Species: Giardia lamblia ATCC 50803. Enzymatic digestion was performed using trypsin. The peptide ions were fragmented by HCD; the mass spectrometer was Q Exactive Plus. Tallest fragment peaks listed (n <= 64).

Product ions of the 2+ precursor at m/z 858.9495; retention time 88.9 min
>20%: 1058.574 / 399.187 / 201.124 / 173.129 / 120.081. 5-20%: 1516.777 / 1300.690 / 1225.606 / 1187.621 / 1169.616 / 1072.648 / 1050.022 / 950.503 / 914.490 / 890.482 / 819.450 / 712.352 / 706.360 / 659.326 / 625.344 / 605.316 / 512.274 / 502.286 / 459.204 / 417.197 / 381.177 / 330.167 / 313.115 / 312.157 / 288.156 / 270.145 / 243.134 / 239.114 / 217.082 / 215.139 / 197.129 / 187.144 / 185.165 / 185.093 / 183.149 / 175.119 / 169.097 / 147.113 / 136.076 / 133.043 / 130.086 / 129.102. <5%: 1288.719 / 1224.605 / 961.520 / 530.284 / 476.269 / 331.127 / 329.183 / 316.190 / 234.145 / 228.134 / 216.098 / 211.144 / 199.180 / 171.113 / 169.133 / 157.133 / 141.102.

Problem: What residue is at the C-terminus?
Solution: K = lysine.

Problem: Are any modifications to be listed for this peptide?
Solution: None.

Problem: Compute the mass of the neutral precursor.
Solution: In daltons, 1715.884, from (m/z − 1.00728) × 2.

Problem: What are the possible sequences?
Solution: {"SLSELEPAALTEELSK": "confident"}

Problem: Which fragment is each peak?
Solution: 147.113 (y1), 234.145 (y2), 476.269 (y4), 605.316 (y5), 706.360 (y6), 819.450 (y7), 890.482 (y8), 961.520 (y9), 1058.574 (y10), 1187.621 (y11), 1300.690 (y12), 1516.777 (y14), 201.124 (b2), 288.156 (b3), 417.197 (b4), 530.284 (b5), 659.326 (b6), 129.102 (y1-H2O), 130.086 (y1-NH3), 1169.616 (y11-H2O), 270.145 (b3-H2O), 399.187 (b4-H2O), 512.274 (b5-H2O), 173.129 (a2), 502.286 (a5), 141.102 (int. PA-CO), 169.097 (int. PA), 187.144 (int. LT-CO), 197.129 (int. LT-H2O), 215.139 (int. LT), 217.082 (int. SE), 243.134 (int. EL), 312.157 (int. LSE-H2O), 330.167 (int. LSE)

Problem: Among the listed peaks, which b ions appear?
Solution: b2, b3, b4, b5 and b6.

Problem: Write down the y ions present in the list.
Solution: y1, y2, y4, y5, y6, y7, y8, y9, y10, y11, y12 and y14.

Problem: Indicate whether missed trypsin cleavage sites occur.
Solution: None present.

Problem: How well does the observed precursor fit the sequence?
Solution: m/z calculated: 858.9487. Resulting error: +0.9 ppm.